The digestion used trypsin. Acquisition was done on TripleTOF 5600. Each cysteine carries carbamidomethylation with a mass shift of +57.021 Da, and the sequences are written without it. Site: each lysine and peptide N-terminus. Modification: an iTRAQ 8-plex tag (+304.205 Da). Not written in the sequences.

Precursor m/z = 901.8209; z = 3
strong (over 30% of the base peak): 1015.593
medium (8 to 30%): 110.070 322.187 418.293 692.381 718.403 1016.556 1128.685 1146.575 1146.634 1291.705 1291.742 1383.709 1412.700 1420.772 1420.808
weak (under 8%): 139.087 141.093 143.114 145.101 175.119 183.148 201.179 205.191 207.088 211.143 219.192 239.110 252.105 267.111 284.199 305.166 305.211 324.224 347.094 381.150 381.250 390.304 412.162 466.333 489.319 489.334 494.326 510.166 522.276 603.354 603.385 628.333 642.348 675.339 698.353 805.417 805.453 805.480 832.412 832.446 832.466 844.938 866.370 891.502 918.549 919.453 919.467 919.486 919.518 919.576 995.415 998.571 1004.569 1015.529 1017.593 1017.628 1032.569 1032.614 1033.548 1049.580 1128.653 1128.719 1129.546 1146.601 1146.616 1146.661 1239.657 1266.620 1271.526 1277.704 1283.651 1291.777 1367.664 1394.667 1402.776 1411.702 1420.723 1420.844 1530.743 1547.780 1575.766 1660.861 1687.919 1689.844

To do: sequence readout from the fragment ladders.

Precursor record: m/z 901.8209 | charge 3+ | neutral mass 2702.441 Da.

y ladder from the C-terminus, baseline water + proton = 19.018:
y1 175.119: +156.101 = R
y2 322.187: +147.068 = F
y4 522.276: +200.089 = tentatively A + E, order unknown
y6 692.381: +170.105 = tentatively A + V, or G + L/I, order unknown
y7 805.453: +113.072 = L/I
y8 918.549: +113.096 = L/I
y9 1015.593: +97.044 = P
y10 1128.685: +113.092 = L/I
y11 1291.742: +163.057 = Y
y12 1420.772: +129.030 = E
Whole peptide (MH+) minus the last y ion: 1282.68 = a stretch that the mass alone does not identify

Series: b; read from: N-terminus; start: a proton (1.007):
b1 418.293: +417.286 = L/I with the terminal +304.21
b2 489.334: +71.041 = A
b3 603.385: +114.051 = N
b4 718.403: +115.018 = D
b5 832.446: +114.043 = N
b6 919.486: +87.040 = S
b7 1032.569: +113.083 = L/I
b8 1146.601: +114.032 = N
b9 1283.651: +137.050 = H
b10 1412.700: +129.049 = E
b11 1575.766: +163.066 = Y

Result: LANDNSLNHEYLPLL(170.105 Da)(200.089 Da)FR, incomplete where a mass is shown. Any L could be I.

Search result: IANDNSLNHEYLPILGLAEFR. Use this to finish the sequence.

170.105 = GL (calculated 170.106)
200.089 = AE (calculated 200.080)
Its calculated mass is 2702.433 Da, and the precursor gives 2702.441.

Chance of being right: 0.99
Assigned peaks: 175.119 y1 | 322.187 y2 | 522.276 y4 | 692.381 y6 | 805.453 y7 | 918.549 y8 | 1015.593 y9 | 1128.685 y10 | 1291.742 y11 | 1420.772 y12 | 418.293 b1 | 489.334 b2 | 603.385 b3 | 718.403 b4 | 832.446 b5 | 919.486 b6 | 1032.569 b7 | 1146.601 b8 | 1283.651 b9 | 642.348 b9(2+) | 1412.700 b10 | 1575.766 b11 | 844.938 b12(2+) | 305.166 y2-17 | 675.339 y6-17 | 998.571 y9-17 | 1402.776 y12-18 | 1015.529 b7-17 | 1266.620 b9-17 | 698.353 b10-17(2+) | 390.304 a1 | 1004.569 a7 | 1547.780 a11 | 183.148 internal LP-28 | 211.143 internal LP | 267.111 internal HE | 284.199 internal ILG | 381.150 internal NHE | 381.250 internal PILG | 110.070 Imm-H | 305.211 whole tag